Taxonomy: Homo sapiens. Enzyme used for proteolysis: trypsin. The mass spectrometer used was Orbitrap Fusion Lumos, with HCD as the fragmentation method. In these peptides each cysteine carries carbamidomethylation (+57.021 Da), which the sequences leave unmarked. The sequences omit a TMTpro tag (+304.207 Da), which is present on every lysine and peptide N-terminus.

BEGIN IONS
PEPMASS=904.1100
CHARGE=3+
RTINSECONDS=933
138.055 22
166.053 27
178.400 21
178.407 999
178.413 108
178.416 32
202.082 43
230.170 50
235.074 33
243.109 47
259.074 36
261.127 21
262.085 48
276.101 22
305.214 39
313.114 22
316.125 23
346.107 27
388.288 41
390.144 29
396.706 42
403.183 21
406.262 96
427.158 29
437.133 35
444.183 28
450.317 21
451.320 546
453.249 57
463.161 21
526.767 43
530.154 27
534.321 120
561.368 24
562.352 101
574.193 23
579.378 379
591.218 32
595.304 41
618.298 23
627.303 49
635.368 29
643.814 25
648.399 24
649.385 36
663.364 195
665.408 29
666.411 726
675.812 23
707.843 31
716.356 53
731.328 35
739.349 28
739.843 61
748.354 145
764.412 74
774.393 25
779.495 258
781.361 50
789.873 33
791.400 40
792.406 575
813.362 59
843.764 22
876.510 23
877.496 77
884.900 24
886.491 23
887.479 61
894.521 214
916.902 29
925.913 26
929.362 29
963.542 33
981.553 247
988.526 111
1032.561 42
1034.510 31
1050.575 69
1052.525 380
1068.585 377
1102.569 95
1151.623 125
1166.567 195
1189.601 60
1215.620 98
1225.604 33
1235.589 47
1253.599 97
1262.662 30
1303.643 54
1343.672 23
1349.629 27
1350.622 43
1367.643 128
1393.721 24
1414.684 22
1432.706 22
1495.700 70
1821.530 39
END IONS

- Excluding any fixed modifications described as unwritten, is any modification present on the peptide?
  Modified: yes (oxidation on M6 and oxidation on M11).

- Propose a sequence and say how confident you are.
  TQEELM[Oxidation]NSNQM[Oxidation]SSDLSQK [99%]

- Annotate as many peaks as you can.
  NS internal: 202.082
M[Oxidation]S internal: 235.074
NQ internal: 243.109
LM[Oxidation] internal: 261.127
M[Oxidation]N internal: 262.085
QM[Oxidation] internal: 276.101
cleaved tag: 305.214
NSN internal: 316.125
NQM[Oxidation] internal: 390.144
SSDL internal: 403.183
b1: 406.262
M[Oxidation]SSD internal: 437.133
NSNQ internal: 444.183
y1: 451.320
M[Oxidation]NSN internal: 463.161
b2: 534.321
y2-18: 561.368
y2-17: 562.352
y2: 579.378
a3: 635.368
y3-18: 648.399
y3-17: 649.385
b3: 663.364
y3: 666.411
a4: 764.412
b4-18: 774.393
y4: 779.495
b4: 792.406
y5-18: 876.510
y5-17: 877.496
b5-18: 887.479
y5: 894.521
y6-18: 963.542
y6: 981.553
b6-64: 988.526
b6-18: 1034.510
y7-18: 1050.575
b6: 1052.525
y7: 1068.585
b7-64: 1102.569
y8-64: 1151.623
b7: 1166.567
b8-64: 1189.601
y8: 1215.620
a8: 1225.604
b8-18: 1235.589
b8: 1253.599
b9-64: 1303.643
y9: 1343.672
b9-18: 1349.629
b9-17: 1350.622
b9: 1367.643
y10-64: 1393.721
b10: 1495.700

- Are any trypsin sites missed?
  It has none.

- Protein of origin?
  Golgin subfamily A member 1 (GOLGA1, Q92805), residues 212 to 229.

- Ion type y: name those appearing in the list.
  y1, y2, y3, y4, y5, y6, y7, y8 and y9.